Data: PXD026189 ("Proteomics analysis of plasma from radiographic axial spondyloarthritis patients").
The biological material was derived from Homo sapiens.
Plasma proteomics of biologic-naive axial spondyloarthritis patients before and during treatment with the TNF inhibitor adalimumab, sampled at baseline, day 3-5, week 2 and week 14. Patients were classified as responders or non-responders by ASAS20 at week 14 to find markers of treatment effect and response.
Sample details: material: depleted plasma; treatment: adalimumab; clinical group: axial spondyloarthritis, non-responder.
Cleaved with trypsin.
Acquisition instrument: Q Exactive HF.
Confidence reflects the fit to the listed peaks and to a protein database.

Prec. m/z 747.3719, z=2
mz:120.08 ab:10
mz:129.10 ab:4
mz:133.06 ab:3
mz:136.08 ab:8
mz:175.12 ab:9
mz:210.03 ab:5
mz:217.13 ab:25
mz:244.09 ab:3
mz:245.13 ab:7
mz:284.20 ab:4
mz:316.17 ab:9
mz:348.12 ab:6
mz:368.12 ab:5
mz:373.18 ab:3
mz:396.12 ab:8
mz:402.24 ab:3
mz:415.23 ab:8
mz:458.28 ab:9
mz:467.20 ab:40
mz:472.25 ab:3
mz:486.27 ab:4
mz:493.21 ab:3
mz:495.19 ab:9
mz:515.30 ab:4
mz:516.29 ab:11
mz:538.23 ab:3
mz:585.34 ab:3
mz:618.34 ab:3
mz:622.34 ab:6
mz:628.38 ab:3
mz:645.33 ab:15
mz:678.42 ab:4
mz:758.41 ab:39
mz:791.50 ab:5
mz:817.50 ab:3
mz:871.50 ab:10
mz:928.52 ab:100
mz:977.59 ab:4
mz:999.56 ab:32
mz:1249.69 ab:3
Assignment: VC(+47.98)PFAGILENGAVR
Estimated confidence: 90%
Molecular formula: C64H104N18O21S | Error: -3.5 ppm | Share of listed intensity explained: 72% | Taxon: Homo sapiens | Observed mass: 1492.729 Da
Assigned peaks:
mz:120.08 ab:10 (F immonium)
mz:129.10 ab:4 (n/a)
mz:133.06 ab:3 (n/a)
mz:136.08 ab:8 (n/a)
mz:175.12 ab:9 (y1)
mz:210.03 ab:5 (n/a)
mz:217.13 ab:25 (PF-CO internal)
mz:244.09 ab:3 (EN internal)
mz:245.13 ab:7 (PF internal)
mz:284.20 ab:4 (GIL internal)
mz:316.17 ab:9 (PFA internal)
mz:348.12 ab:6 (b3)
mz:368.12 ab:5 (n/a)
mz:373.18 ab:3 (PFAG internal)
mz:396.12 ab:8 (C(+47.98)PF internal)
mz:402.24 ab:3 (y4)
mz:415.23 ab:8 (n/a)
mz:458.28 ab:9 (n/a)
mz:467.20 ab:40 (n/a)
mz:472.25 ab:3 (n/a)
mz:486.27 ab:4 (PFAGI internal)
mz:493.21 ab:3 (n/a)
mz:495.19 ab:9 (b4)
mz:515.30 ab:4 (n/a)
mz:516.29 ab:11 (y5)
mz:538.23 ab:3 (n/a)
mz:585.34 ab:3 (n/a)
mz:618.34 ab:3 (n/a)
mz:622.34 ab:6 (y12^2)
mz:628.38 ab:3 (n/a)
mz:645.33 ab:15 (y6)
mz:678.42 ab:4 (n/a)
mz:758.41 ab:39 (y7)
mz:791.50 ab:5 (n/a)
mz:817.50 ab:3 (n/a)
mz:871.50 ab:10 (y8)
mz:928.52 ab:100 (y9)
mz:977.59 ab:4 (n/a)
mz:999.56 ab:32 (y10)
mz:1249.69 ab:3 (n/a)